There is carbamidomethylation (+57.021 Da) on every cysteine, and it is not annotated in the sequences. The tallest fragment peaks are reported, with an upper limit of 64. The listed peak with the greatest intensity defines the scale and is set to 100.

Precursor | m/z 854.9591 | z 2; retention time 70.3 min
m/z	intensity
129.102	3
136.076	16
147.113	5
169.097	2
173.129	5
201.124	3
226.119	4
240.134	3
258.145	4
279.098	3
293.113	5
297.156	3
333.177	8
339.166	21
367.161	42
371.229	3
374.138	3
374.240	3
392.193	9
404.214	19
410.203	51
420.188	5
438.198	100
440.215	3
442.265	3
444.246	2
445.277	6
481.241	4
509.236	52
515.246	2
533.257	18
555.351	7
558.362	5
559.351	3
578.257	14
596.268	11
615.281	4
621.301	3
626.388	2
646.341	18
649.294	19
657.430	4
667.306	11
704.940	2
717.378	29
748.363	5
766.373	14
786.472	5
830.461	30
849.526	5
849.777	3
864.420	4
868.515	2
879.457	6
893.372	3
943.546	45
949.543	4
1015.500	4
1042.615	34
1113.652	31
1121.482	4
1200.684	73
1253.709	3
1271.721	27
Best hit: (-17.03)-QTGPAASAVILALEAGEK (98%)
Modified residues: cyclisation to pyroglutamate on the N-terminus
Molecular formula: C75H125N19O26
Calculated mass: 1707.9043 Da
Error: -0.4 ppm
Explained intensity: 85%
Bond coverage: 13 of 17
Source protein: Formate-dependent phosphoribosylglycinamide formyltransferase (purT, Q55336)
Taxon: Synechocystis sp.
Order taken from the database: Q1-P4, G16-E17
Fragment ions:
438.198	b5
1200.684	y12
509.236	b6
410.203	a5
943.546	y9
367.161	b4
1042.615	y10
1113.652	y11
830.461	y8
717.378	y7
1271.721	y13
339.166	a4
649.294	b8-H2O
404.214	y4
646.341	y6
533.257	y5
578.257	b7-H2O
766.373	b9
596.268	b7
667.306	b8
333.177	y3
879.457	b10
147.113	y1
420.188	b5-H2O
748.363	b9-H2O
258.145	y2-H2O
226.119	internal-GPA
481.241	a6
1253.709	y13-H2O
371.229	internal-SAVI
129.102	y1-H2O
240.134	internal-PAA
297.156	internal-GPAA
515.246	y5-H2O
169.097	internal-PA

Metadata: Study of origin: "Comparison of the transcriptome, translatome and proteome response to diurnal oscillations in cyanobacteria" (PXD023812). Sample from Synechocystis sp. PCC 6803 substr. GT-I. Bead-beating lysis in 8 M urea/TEAB, DTT/CAA reduction-alkylation, Lys-C then trypsin digestion, C18 Sep-Pak cleanup; nanoLC on 50 cm C18 column, 90 min gradient, Q Exactive HF data-dependent Top 8 acquisition. Sample conditions: strain: PCC 6803 substrain GT-I; material: cells; medium: BG-11; setting: turbidostat photobioreactor, artificial day-night light regime, 7% CO2. enzyme=trypsin. The spectra come from Q Exactive HF, and fragmentation was by HCD.